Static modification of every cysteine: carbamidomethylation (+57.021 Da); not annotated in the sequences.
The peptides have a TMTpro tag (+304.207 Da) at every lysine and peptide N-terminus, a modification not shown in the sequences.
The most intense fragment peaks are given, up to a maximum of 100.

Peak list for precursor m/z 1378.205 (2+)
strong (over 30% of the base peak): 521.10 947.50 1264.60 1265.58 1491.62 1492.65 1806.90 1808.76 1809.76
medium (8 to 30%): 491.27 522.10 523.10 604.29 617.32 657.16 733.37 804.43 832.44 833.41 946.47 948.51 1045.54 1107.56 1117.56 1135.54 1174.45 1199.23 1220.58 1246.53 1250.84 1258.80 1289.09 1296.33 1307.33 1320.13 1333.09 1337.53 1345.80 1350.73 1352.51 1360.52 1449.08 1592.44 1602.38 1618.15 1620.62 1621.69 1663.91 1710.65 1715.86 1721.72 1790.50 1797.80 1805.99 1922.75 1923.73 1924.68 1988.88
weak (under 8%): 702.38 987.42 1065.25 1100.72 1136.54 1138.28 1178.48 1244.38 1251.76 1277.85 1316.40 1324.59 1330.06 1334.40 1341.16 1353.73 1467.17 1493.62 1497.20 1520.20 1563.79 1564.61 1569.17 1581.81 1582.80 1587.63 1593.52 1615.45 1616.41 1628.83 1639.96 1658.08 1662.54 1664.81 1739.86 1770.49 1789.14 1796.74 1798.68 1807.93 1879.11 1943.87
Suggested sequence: WLEVDSTEPGYEVLTDSEIIR
Match confidence: near certain, 99%
Theoretical neutral mass: 2754.3924 Da; Share of listed intensity explained: 50%; Bonds covered: 14 of 20; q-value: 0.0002; Species: Homo sapiens; Neutral mass: 2754.395 Da
Marked peaks: 491.27 -> b1, 604.29 -> b2, 617.32 -> y5, 733.37 -> b3, 804.43 -> a4, 832.44 -> b4, 833.41 -> y7, 946.47 -> y8, 947.50 -> b5, 948.51 -> b5 iso1, 1045.54 -> y9, 1107.56 -> a7, 1117.56 -> b7-H2O, 1135.54 -> b7, 1136.54 -> b7 iso1, 1174.45 -> y10, 1246.53 -> b8-H2O, 1264.60 -> b8, 1265.58 -> b8 iso1, 1337.53 -> y11, 1491.62 -> y13, 1492.65 -> y13 iso1, 1563.79 -> b11-H2O, 1564.61 -> b11-H2O iso1, 1581.81 -> b11, 1582.80 -> b11 iso1, 1620.62 -> y14, 1621.69 -> y14 iso1, 1710.65 -> b12, 1721.72 -> y15, 1808.76 -> y16, 1922.75 -> b14, 1923.73 -> y17, 1924.68 -> y17 iso1

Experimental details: Sample from Homo sapiens. Recorded for this sample: material: retina (macular punch inferior to fovea); mixed in multiplex: post-mortem interval 12 h and 18 h, 7 donors; fraction: high pH fraction 21% acetonitrile. The proteins had been digested by trypsin. How were the spectra acquired? On Orbitrap Eclipse, using CID. Fragments were measured at unit resolution, so match them within 0.5 m/z.